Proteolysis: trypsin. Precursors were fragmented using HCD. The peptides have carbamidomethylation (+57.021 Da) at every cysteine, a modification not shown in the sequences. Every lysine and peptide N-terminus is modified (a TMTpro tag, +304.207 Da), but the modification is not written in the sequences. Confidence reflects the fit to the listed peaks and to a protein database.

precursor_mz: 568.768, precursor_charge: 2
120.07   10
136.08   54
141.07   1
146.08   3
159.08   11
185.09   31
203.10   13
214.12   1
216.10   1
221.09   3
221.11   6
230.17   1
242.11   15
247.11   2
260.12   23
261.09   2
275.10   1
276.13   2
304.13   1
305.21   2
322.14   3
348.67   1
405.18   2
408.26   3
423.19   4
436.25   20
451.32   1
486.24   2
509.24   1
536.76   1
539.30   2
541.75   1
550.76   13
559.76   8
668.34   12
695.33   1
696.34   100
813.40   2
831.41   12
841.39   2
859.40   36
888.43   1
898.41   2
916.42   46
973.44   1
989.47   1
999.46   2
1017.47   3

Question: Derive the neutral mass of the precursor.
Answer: By the relation M = (m/z − 1.00728) × 2, M is 1135.521 Da.

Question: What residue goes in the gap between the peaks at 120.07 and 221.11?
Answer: Gap of 101.04 observed, consistent with residue mass 101.05 for threonine (T).

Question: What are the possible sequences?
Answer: MMEYGTT - 98%

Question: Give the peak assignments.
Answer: 120.07 = y1, 136.08 = immonium Y, 141.07 = int. GT-H2O, 159.08 = int. GT, 203.10 = y2-H2O, 221.09 = int. YG, 221.11 = y2, 260.12 = y3-H2O, 261.09 = int. ME, 304.13 = int. YGT-H2O, 305.21 = tag ion, 322.14 = int. YGT, 408.26 = a1, 423.19 = y4-H2O, 436.25 = b1, 539.30 = a2, 559.76 = precursor-H2O++, 668.34 = a3, 696.34 = b3, 831.41 = a4, 841.39 = b4-H2O, 859.40 = b4, 888.43 = a5, 898.41 = b5-H2O, 916.42 = b5, 989.47 = a6, 999.46 = b6-H2O, 1017.47 = b6

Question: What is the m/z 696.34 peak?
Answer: At m/z 696.34 the ion is b3, which denotes the first 3 residues (MME), charge 1+.

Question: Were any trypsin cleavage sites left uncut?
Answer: No missed sites.